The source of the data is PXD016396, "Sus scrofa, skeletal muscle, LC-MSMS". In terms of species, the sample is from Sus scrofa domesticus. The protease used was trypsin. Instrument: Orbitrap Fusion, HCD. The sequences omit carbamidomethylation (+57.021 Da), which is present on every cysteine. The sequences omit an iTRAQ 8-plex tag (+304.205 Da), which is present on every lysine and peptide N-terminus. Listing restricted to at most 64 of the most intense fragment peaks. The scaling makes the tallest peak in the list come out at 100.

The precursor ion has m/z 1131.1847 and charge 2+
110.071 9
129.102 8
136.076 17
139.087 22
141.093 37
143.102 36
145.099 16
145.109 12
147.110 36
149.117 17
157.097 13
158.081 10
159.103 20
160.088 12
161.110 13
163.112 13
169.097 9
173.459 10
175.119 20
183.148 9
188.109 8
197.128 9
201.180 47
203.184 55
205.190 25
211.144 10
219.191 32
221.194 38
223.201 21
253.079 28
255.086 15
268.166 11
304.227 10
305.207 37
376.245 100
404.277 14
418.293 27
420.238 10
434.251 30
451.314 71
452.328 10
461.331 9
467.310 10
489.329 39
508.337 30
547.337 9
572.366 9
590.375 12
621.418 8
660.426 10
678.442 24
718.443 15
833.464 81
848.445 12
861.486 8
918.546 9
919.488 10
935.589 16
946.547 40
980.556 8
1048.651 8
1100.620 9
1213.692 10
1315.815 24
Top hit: AITQDLPGLLGSLGLGK
Estimated confidence: confident
Mods: only the fixed ones
Theoretical neutral mass: 2260.3616 Da
Precursor mass error: -3.0 ppm
Neutral mass: 2260.355 Da
Peak annotations: {"y1 +K": 451.314, "y2 +G": 508.337, "y3 +L": 621.418, "y4 +G": 678.442, "y7 +GSL": 935.589, "y8 +L": 1048.651, "y11 +PGL": 1315.815, "b1 +A": 376.245, "b2 +I": 489.329, "b3 +T": 590.375, "b4 +Q": 718.443, "b5 +D": 833.464, "b6 +L": 946.547, "b8 +PG": 1100.620, "b9 +L": 1213.692, "y4-H2O": 660.426, "y7-NH3": 918.546, "b3-H2O": 572.366, "a2": 461.331, "int LPG": 268.166}